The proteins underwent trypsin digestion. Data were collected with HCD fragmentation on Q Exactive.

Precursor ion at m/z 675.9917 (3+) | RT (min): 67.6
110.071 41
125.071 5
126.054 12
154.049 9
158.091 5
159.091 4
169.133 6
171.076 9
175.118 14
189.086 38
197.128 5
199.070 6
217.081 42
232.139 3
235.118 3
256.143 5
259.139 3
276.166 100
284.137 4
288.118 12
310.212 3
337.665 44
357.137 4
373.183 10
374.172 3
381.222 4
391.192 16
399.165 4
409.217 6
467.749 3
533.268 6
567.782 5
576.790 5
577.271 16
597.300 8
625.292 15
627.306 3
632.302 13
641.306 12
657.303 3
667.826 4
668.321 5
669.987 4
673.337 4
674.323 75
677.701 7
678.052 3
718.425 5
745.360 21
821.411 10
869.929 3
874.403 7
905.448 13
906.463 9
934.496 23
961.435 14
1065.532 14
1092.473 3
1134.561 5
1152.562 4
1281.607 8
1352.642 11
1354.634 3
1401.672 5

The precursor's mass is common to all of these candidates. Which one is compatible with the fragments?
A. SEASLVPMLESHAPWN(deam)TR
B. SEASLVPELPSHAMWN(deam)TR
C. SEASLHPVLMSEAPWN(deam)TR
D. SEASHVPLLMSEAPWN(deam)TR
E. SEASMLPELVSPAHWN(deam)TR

(C)

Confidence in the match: confident
Peaks accounted for: 175.118 [y1], 276.166 [y2], 391.192 [y3], 577.271 [y4], 674.323 [y5], 337.665 [y5++], 745.360 [y6], 373.183 [y6++], 874.403 [y7], 961.435 [y8], 1092.473 [y9], 1401.672 [y12], 869.929 [y15++], 905.448 [y16++], 217.081 [b2], 288.118 [b3], 625.292 [b6], 821.411 [b8], 934.496 [b9], 467.749 [b9++], 1065.532 [b10], 533.268 [b10++], 1152.562 [b11], 576.790 [b11++], 1281.607 [b12], 641.306 [b12++], 1352.642 [b13], 158.091 [y1-NH3], 259.139 [y2-NH3], 199.070 [b2-H2O], 357.137 [b4-H2O], 1134.561 [b11-H2O], 567.782 [b11-H2O++], 632.302 [b12-H2O++], 667.826 [b13-H2O++], 189.086 [a2], 597.300 [a6], 669.987 [precursor-H2O+++], 169.133 [internal-PV-CO], 197.128 [internal-PV], 235.118 [internal-HP], 256.143 [internal-PW-CO], 284.137 [internal-PW], 310.212 [internal-PVL], 399.165 [internal-PWN(deam)], 409.217 [internal-ASLH], 110.071 [H immonium], 159.091 [W immonium]